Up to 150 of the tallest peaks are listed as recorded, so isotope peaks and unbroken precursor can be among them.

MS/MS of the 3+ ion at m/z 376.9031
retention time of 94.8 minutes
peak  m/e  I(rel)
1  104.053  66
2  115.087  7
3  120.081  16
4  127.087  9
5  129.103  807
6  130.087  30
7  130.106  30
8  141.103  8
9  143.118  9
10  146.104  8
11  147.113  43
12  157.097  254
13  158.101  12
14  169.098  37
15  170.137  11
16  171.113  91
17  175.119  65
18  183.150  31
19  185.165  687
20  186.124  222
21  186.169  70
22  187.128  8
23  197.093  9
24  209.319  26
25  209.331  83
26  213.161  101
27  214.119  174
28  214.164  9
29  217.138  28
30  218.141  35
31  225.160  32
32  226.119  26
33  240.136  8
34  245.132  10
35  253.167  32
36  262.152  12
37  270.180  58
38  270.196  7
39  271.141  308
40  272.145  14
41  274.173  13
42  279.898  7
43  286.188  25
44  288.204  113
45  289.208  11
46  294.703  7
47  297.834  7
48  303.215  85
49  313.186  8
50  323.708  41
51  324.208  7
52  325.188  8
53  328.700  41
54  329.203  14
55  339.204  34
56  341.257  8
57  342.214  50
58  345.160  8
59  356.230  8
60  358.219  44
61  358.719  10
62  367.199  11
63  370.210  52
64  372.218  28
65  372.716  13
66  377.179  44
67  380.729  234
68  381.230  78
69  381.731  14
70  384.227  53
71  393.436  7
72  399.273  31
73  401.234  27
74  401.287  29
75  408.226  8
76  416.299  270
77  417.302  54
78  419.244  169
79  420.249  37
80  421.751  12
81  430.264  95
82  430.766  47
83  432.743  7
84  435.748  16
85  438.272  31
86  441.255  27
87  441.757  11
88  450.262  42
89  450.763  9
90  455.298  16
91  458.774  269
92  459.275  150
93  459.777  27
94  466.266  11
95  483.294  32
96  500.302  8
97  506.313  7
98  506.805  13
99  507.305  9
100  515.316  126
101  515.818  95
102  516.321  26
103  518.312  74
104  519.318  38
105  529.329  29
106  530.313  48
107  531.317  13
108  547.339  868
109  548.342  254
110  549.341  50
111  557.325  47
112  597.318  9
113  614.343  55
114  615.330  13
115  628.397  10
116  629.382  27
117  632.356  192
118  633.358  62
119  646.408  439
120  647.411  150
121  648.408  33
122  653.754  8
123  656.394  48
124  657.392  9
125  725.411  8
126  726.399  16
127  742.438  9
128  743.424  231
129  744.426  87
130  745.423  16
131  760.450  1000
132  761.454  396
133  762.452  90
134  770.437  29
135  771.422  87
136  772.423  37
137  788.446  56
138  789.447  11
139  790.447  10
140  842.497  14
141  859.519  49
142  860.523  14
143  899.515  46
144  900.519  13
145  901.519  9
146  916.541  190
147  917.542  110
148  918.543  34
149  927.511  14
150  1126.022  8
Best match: VLGVNVMLRK
Reliability: secure
Formula: C50H93N15O12S | Calculated mass: 1127.6849 Da | Error: +2.3 ppm | Bonds covered: 9 of 9 | From protein: Cellular retinoic acid-binding protein 2 (CRABP2, P29373) | Taxon: Homo sapiens | Stretches of unproven order: none
Explained peaks: 104.053 immonium M, 129.103 y1-18, 130.087 y1-17, 130.106 y1-18 isotope, 143.118 internal LG-28, 147.113 y1, 157.097 internal GV, 158.101 internal GV isotope, 171.113 internal LG, 185.165 a2, 186.124 internal VN-28, 186.169 a2 isotope, 187.128 internal VN-28 isotope, 213.161 b2, 214.119 internal VN, 214.164 b2 isotope, 217.138 internal ML-28, 245.132 internal ML, 270.180 b3, 271.141 internal GVN, 272.145 internal GVN isotope, 274.173 y4^2+, 286.188 y2-17, 303.215 y2, 313.186 internal VNV, 323.708 y5^2+, 324.208 y5^2+ isotope, 345.160 internal NVM, 370.210 internal GVNV, 372.218 y6-17^2+, 372.716 y6-17^2+ isotope, 380.729 y6^2+, 381.230 y6^2+ isotope, 381.731 y6^2+ 2nd isotope, 384.227 internal LGVN, 399.273 y3-17, 401.234 internal MLR, 416.299 y3, 417.302 y3 isotope, 421.751 y7-17^2+, 430.264 y7^2+, 430.766 y7^2+ isotope, 450.262 y8-17^2+, 450.763 y8-17^2+ isotope, 455.298 a5, 458.774 y8^2+, 459.275 y8^2+ isotope, 459.777 y8^2+ 2nd isotope, 466.266 b5-17, 483.294 b5, 500.302 internal VMLR, 506.805 y9-17^2+, 507.305 y9-17^2+ isotope, 515.316 y9^2+, 515.818 y9^2+ isotope, 516.321 y9^2+ 2nd isotope, 529.329 y4-18, 530.313 y4-17, 531.317 y4-17 isotope, 547.339 y4, 548.342 y4 isotope, 549.341 y4 2nd isotope, 629.382 y5-17, 646.408 y5, 647.411 y5 isotope, 648.408 y5 2nd isotope, 743.424 y6-17, 744.426 y6-17 isotope, 745.423 y6-17 2nd isotope, 760.450 y6, 761.454 y6 isotope, 762.452 y6 2nd isotope, 842.497 y7-17, 859.519 y7, 860.523 y7 isotope, 899.515 y8-17, 900.519 y8-17 isotope, 901.519 y8-17 2nd isotope, 916.541 y8, 917.542 y8 isotope, 918.543 y8 2nd isotope

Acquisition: Sampled organism(s): Homo sapiens. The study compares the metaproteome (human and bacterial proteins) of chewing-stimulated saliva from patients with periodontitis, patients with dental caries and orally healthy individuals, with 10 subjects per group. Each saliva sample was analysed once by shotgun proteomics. Recorded for this sample: material: stimulated saliva; extract: LysC and trypsin digest; method: nano-LC C18 reversed phase, Q Exactive HF, top12 DDA HCD. Proteins were digested with trypsin. For these spectra the fragmentation method was HCD.